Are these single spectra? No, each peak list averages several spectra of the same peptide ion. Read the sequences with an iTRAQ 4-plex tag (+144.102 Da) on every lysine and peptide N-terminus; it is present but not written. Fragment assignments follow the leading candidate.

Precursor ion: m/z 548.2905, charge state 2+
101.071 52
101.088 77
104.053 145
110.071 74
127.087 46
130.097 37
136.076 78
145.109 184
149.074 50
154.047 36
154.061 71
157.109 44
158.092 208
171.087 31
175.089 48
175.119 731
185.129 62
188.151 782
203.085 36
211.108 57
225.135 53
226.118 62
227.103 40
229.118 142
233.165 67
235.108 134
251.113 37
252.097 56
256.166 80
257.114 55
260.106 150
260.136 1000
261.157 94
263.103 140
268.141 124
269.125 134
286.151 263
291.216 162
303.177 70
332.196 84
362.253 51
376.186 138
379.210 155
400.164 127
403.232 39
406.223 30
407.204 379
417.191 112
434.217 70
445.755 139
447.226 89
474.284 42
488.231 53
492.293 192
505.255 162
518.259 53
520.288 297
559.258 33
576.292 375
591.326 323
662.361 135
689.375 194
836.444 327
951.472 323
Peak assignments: 175.12 y1 +R | 303.18 y2 +Q | 434.22 y3 +M | 505.26 y4 +A | 576.29 y5 +A | 689.38 y6 +L | 836.44 y7 +F | 260.14 b1 +D | 407.20 b2 +F | 520.29 b3 +L | 591.33 b4 +A | 662.36 b5 +A | 157.11 y1-H2O | 158.09 y1-NH3 | 286.15 y2-NH3 | 417.19 y3-NH3 | 488.23 y4-NH3 | 379.21 a2 | 492.29 a3 | 175.09 AM-CO internal | 185.13 LA internal | 203.09 AM internal | 233.17 FL-CO internal | 256.17 LAA internal | 260.11 MQ internal | 261.16 FL internal | 332.20 FLA internal | 403.23 FLAA internal | 101.07 Q immonium | 104.05 M immonium | 145.11 intact tag
Peptide call: DFLAAMQR
Probability correct: 99%
PTMs: only the fixed ones
Chemical formula: C45[13C]3H78N13[15N]O13S
Theoretical neutral mass: 1094.5664 Da
Bonds covered: 7 of 7
Taxon: Arabidopsis thaliana

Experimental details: The biological material was derived from Arabidopsis thaliana. Method used for fragmentation: HCD.